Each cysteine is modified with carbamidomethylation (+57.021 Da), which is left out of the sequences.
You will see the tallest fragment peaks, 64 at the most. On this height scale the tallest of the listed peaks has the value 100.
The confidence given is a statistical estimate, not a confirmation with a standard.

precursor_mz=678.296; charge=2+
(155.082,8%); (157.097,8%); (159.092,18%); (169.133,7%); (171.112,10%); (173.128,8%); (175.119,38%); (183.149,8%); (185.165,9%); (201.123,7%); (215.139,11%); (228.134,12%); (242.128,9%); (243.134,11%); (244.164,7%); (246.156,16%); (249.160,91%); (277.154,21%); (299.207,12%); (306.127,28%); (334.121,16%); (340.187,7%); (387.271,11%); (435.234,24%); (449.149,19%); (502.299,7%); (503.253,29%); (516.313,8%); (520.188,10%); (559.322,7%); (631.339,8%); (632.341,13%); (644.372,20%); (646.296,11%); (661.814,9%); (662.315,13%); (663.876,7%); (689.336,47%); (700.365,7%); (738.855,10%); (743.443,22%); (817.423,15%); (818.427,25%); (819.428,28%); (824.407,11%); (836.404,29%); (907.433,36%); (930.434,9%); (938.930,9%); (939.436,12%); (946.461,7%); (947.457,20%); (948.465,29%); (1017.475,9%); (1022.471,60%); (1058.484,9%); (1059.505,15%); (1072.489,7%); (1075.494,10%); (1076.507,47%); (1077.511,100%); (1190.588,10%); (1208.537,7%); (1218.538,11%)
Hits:
* M(ox)WDAFWGAEAR (confident)
PTMs: oxidation on M1
Chemical formula: C62H82N16O17S
Intensity explained: 31%
Bonds covered: 8 of 10
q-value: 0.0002
Neutral mass: 1354.577 Da
Interpreted peaks: y(9) (1022.47) | y(6) (689.34) | y(1) (175.12) | y(8) (907.43) | y(5) (503.25) | y(7) (836.40) | a(2) (306.13) | b(3) (449.15) | Imm-W (159.09) | b(2) (334.12) | y(2) (246.16) | p-CH4SO^2 (646.30) | b(4) (520.19) | y(10) (1208.54)

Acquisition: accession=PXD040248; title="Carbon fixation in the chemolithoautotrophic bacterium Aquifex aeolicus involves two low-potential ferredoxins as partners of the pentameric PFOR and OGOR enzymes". Material from Aquifex aeolicus was analysed. The sample: strain: VF5; material: cells; medium: SME mineral medium with H2/CO2 and thiosulfate; time: late exponential phase; extract: soluble fraction. Digestion enzyme: trypsin. Acquired on Q Exactive with HCD.